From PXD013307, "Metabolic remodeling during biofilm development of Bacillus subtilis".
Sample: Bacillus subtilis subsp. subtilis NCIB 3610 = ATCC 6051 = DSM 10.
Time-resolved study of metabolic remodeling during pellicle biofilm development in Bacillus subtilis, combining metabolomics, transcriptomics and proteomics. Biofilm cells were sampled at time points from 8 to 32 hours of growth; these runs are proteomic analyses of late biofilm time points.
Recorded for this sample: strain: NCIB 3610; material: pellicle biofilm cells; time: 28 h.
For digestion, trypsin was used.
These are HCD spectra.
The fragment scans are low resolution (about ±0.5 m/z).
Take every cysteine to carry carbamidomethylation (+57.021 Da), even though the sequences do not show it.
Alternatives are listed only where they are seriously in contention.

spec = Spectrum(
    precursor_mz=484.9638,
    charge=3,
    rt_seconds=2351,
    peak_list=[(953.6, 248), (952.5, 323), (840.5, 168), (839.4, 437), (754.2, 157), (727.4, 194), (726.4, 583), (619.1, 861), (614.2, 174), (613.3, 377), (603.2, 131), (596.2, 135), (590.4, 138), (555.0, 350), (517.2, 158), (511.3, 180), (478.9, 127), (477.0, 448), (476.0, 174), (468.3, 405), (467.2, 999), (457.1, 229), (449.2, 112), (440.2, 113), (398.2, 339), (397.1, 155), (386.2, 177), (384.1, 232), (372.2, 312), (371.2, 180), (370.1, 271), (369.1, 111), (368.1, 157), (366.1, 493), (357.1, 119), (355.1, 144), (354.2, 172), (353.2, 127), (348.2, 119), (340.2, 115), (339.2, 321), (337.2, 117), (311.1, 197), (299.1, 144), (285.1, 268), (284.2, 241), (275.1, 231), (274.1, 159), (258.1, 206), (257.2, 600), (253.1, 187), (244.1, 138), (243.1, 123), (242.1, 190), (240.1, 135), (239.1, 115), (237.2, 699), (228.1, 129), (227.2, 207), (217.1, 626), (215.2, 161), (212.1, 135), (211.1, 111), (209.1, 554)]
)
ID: SEGAGVLIIKPLQK
Est. probability: 0.99
Modifications: none
Molecular formula: C66H117N17O19
Theoretical neutral mass: 1451.8712 Da
Error: -1.1 ppm
Bond coverage: 8 of 13
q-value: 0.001
Organism: Bacillus subtilis
Order not fixed by the main ion series: S1-E2, G5-V6, K10-L12, Q13-K14
Assignments: 275.1 (y2), 613.3 (y5), 726.4 (y6), 839.4 (y7), 952.5 (y8), 477.0 (y8++), 555.0 (y10++), 590.4 (y11++), 619.1 (y12++), 217.1 (b2), 274.1 (b3), 257.2 (y2-H2O), 467.2 (y4-H2O), 370.1 (y3-H2O or y10+++), 596.2 (b7-H2O or y5-NH3), 478.9 (precursor-H2O+++), 468.3 (y4-H2O isotope), 727.4 (y6 isotope), 840.5 (y7 isotope), 953.6 (y8 isotope)